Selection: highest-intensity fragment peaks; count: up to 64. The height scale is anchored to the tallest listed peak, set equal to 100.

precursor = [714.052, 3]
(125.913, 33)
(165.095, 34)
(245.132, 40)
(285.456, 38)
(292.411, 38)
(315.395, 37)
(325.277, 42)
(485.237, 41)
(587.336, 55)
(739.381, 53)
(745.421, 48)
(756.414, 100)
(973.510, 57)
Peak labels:
587.34,y5+
745.42,y7+
973.51,y9+
756.41,b6+
739.38,b6-NH3+
Best match: QRIPFNPNSLDLGTPELTK 0.60

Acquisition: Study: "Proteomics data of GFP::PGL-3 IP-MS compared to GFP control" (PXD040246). The sample comes from Caenorhabditis elegans. Proteins were cut into peptides with trypsin. Precursors were fragmented using HCD; instrument: Orbitrap Exploris 480.